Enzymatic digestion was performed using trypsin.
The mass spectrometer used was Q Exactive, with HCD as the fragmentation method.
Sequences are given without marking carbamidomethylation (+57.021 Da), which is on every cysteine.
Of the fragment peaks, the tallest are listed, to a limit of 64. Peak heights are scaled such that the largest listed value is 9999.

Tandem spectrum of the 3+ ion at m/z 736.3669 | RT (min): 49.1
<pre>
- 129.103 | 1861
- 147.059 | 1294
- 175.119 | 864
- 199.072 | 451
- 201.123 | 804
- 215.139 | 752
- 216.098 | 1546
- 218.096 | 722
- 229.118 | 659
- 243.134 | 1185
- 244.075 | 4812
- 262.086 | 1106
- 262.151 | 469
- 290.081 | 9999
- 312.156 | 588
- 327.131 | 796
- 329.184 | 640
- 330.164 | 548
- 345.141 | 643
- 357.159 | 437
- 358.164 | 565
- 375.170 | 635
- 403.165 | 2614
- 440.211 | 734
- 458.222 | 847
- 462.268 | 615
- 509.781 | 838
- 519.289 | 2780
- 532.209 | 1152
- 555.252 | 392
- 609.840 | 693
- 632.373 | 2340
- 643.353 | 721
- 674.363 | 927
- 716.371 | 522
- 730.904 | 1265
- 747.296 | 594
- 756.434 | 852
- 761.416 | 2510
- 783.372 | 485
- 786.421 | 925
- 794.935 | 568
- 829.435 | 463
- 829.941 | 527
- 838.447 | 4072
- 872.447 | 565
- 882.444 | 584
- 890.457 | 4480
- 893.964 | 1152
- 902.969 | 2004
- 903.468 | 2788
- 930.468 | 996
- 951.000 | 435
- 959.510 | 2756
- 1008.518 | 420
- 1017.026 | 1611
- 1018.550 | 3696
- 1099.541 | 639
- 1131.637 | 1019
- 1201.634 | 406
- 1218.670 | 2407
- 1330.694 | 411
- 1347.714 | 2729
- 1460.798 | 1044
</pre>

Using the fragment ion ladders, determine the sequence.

The precursor appears at m/z 736.3669 with charge 3+; its neutral mass is 2206.079 Da.

y series, read from the C-terminus, beginning at water plus a proton (19.018):
y1 175.119: +156.101 = R
y2 262.151: +87.032 = S
y4 462.268: +200.117 = a mass that would fit L/I + S, or T + V
y5 519.289: +57.021 = G
y6 632.373: +113.084 = L/I
y7 761.416: +129.043 = E
y8 890.457: +129.041 = E
y9 1018.550: +128.093 = K
y10 1131.637: +113.087 = L/I
y11 1218.670: +87.033 = S
y12 1347.714: +129.044 = E
y13 1460.798: +113.084 = L/I
Interval from the last y ion to the full peptide (MH+): 746.29 = an unresolved gap

b series, N-terminal residue first, counted from a proton (1.007):
b2 290.081: +289.074 = a mass that would fit C(+57.02) + E
b3 403.165: +113.084 = L/I
b4 532.209: +129.044 = E
b6 747.296: +215.087 = a mass that would fit N + T, or Q + S

These singly charged ions give only part of the sequence: (289.074 Da)LE(215.087 Da)LESLKEELG(200.117 Da)SR. L is written for L/I.

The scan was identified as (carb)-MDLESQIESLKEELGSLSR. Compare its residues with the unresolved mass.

- (carb)-MD: calculated 289.073, observed 289.074
- SQ: calculated 215.091, observed 215.087
- SL: calculated 200.116, observed 200.117
The whole peptide comes to 2206.079 Da, against 2206.079 measured.

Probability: 0.85
Peaks accounted for:
a1	147.059
y1	175.119
internal SL	201.123
internal LE-CO	215.139
internal SQ	216.098
internal DL	229.118
internal LE	243.134
a2	262.086
y2	262.151
b2	290.081
internal LES-H2O	312.156
internal ESQ-H2O	327.131
internal SQI	329.184
internal LES	330.164
internal ESQ	345.141
internal DLE	358.164
a3	375.170
b3	403.165
internal LESQ	458.222
y4	462.268
y9 2+	509.781
y5	519.289
b4	532.209
y11 2+	609.840
y6	632.373
y12 2+	674.363
y13 2+	730.904
b6	747.296
y7	761.416
y14-NH3 2+	786.421
y14 2+	794.935
y15-H2O 2+	829.435
y15-NH3 2+	829.941
y15 2+	838.447
y8-H2O	872.447
y8	890.457
y16-H2O 2+	893.964
y16 2+	902.969
y16 2+ iso1	903.468
y17-NH3 2+	951.000
y17 2+	959.510
y18-NH3 2+	1008.518
y18 2+	1017.026
y9	1018.550
y10	1131.637
y11-NH3	1201.634
y11	1218.670
y12-NH3	1330.694
y12	1347.714
y13	1460.798